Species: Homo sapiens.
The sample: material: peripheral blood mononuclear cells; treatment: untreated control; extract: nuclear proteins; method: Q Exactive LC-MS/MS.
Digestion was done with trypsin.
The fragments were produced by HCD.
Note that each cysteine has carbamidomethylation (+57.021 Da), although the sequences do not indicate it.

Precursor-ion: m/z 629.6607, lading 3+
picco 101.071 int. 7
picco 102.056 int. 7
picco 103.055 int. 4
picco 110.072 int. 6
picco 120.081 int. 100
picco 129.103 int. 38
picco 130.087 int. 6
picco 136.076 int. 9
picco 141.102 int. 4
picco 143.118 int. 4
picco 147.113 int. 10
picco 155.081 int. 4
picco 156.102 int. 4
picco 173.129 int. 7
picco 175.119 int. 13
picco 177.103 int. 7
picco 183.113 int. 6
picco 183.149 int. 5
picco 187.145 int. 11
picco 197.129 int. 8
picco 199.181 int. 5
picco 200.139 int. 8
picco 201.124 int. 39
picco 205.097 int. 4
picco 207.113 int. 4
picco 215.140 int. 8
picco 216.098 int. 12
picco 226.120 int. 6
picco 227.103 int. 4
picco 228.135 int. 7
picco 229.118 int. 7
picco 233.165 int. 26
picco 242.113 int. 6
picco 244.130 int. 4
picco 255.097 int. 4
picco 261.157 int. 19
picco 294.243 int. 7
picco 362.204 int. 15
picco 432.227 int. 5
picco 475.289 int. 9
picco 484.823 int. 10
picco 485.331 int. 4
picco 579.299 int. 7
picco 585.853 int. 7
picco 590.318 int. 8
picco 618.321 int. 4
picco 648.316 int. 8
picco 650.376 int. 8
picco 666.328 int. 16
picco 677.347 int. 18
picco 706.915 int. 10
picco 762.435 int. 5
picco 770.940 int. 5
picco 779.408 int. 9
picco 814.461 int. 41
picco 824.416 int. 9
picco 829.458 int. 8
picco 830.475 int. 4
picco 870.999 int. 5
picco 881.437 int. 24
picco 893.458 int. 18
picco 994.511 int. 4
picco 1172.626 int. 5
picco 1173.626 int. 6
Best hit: KGM[+15.9949]VFSINLGFSDLTNK - 99%
PTMs: oxidation on M3; Formula: C84H135N21O26S; Calculated monoisotopic mass: 1885.9608 Da; Mass error: -0.3 ppm; Explained intensity: 66%; Organism: Homo sapiens; Observed mass: 1885.960 Da
Ions assigned:
120.081	immonium F
129.103	y1-H2O+
130.087	y1-NH3+
147.113	y1+
173.129	int SI-CO
177.103	int GF-CO
183.113	int SI-H2O
187.145	int LT-CO
197.129	int LT-H2O
200.139	int IN-CO
201.124	int SI
205.097	int GF
215.140	int LT
216.098	int TN
228.135	int IN
229.118	int DL
244.130	y2-NH3+
261.157	y2+
362.204	y3+
432.227	b4+
475.289	y4+
579.299	b5+
590.318	y5+
648.316	b6-H2O+
666.328	b6+
677.347	y6+
779.408	b7+
824.416	y7+
829.458	b8-CH4SO+
881.437	y8+
893.458	b8+
994.511	y9+